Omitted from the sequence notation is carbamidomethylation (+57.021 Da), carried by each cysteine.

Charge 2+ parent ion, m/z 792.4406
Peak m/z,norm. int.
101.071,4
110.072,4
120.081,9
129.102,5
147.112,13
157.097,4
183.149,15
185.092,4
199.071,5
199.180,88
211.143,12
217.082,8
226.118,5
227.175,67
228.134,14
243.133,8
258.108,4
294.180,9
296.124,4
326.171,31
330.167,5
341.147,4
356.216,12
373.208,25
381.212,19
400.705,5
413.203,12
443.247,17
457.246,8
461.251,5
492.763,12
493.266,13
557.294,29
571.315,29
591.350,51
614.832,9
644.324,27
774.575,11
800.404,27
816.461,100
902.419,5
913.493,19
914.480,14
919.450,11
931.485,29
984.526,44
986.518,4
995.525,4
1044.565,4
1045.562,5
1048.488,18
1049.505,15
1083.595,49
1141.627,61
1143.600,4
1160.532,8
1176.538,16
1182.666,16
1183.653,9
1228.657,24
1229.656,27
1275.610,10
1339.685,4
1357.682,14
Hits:
1. LLESPIDPQPLSFK, 99%
PTMs: none
Molecular formula: C74H118N16O22
Calculated monoisotopic mass: 1582.8607 Da
Explained intensity: 63%
Organism: Homo sapiens
Precursor neutral mass: 1582.867 Da
Order taken from the database: P8-Q9, P10-L11
Matched peaks: 816.46 = y7, 199.18 = a2, 227.18 = b2, 1141.63 = y10, 591.35 = y5, 326.17 = internal PID, 931.49 = y8, 571.32 = y10++, 1229.66 = y11 isotope, 1228.66 = y11, 381.21 = y3, 443.25 = b4, 183.15 = internal PI-CO, 1357.68 = y12, 147.11 = y1, 356.22 = b3, 211.14 = internal PI, 413.20 = internal SPID, 294.18 = y2, 120.08 = immonium F, 614.83 = y11++, 457.25 = y8-H2O++, 243.13 = internal LE, 217.08 = internal ES, 129.10 = y1-H2O, 1045.56 = y9 isotope, 330.17 = internal LES, 199.07 = internal ES-H2O, 226.12 = internal PQ, 1044.57 = y9, 101.07 = immonium Q, 185.09 = internal SP, 157.10 = internal SP-CO, 341.15 = internal DPQ, 1339.69 = y12-H2O

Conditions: The sample was obtained from Homo sapiens. Sample conditions: method: Q Exactive, LC-MS/MS. Fragmentation technique: HCD.